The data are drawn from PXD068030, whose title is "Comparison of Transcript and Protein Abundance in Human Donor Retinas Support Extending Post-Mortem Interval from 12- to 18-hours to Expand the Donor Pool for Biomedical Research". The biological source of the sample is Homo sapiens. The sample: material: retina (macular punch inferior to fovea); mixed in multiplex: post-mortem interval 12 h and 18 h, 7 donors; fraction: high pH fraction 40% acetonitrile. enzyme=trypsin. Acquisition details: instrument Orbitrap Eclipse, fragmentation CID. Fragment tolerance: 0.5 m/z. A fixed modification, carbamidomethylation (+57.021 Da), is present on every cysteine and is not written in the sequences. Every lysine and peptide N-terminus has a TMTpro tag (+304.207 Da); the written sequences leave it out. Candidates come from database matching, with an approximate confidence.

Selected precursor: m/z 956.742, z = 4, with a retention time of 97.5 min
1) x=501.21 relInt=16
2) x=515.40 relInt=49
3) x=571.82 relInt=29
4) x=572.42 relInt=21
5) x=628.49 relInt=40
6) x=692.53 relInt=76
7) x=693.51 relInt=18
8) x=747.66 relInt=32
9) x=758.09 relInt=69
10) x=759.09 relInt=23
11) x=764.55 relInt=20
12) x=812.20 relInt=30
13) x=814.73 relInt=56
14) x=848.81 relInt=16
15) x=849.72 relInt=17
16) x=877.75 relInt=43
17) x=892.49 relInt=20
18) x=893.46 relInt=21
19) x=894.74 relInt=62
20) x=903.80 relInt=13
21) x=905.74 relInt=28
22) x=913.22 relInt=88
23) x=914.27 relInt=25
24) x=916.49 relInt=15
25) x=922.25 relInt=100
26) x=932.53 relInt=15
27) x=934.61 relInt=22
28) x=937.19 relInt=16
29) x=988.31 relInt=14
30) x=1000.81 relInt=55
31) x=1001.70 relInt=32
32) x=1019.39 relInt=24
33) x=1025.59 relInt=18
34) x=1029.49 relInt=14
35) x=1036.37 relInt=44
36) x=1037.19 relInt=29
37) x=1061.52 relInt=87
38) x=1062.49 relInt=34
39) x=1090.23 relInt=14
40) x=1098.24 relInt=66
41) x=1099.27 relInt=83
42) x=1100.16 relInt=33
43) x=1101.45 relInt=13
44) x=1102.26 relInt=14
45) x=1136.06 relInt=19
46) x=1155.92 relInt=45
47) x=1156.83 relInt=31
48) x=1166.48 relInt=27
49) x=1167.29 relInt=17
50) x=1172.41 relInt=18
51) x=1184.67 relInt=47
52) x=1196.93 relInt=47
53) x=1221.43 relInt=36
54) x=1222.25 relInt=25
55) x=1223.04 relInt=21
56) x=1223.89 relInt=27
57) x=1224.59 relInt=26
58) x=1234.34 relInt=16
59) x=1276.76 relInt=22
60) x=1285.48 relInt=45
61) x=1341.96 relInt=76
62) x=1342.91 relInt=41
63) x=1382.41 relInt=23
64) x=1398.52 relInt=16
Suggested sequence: DVMQNHLLQMLCLVAMEKPASTNSDDVR 99%
Molecular formula: C149[13C]14H273N41[15N]4O51S4
Calculated mass: 3822.9386 Da
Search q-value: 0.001
Residues the ladder does not order: D1-N5, L13-V14, P19-A20, S21-R28
Fragment ions: y14(2+) (913.22), y10 (1061.52), y17(2+) (1099.27), b9(2+) (692.53), y21(2+) (1341.96), b10(2+) (758.09), b11(2+) or y19(3+) (814.73), b14(2+) (1000.81), b6(2+) (515.40), y20(2+) (1285.48), y18(2+) (1155.92), b15(2+) (1036.37), b8(2+) (628.49), y19(2+) (1221.43), y10 13C (1062.49), y11(2+) (747.66), y12(2+) (812.20), b7(2+) (571.82), b17(2+) (1166.48), y16(2+) (1019.39), b18(2+) (1382.41), y8 (893.46), b5 (892.49), b2-H2O (501.21), y22(2+) (1398.52), b6 (1029.49), y17-H2O(2+) (1090.23), b16(2+) (1101.45)